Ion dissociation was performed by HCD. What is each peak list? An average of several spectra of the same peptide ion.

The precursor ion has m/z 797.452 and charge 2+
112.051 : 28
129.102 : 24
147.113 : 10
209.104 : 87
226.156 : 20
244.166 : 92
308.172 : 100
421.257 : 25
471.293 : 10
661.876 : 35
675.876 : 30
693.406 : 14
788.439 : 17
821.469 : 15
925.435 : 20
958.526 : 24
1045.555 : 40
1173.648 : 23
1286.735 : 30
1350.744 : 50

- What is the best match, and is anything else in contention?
  AHVIKSHHNVGGLPK
Certainty: 99%

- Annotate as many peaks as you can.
  129.102: y1-H2O | 147.113: y1 | 209.104: b2 | 226.156: y2-H2O | 244.166: y2 | 308.172: b3 | 421.257: b4 | 471.293: y5 | 675.876: b13++ | 693.406: y13++ | 821.469: y8 | 958.526: y9 | 1045.555: y10 | 1173.648: y11 | 1286.735: y12 | 1350.744: b13

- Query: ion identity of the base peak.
  Peak m/z 308.172 -> b3: the first 3 residues (AHV), charge 1+.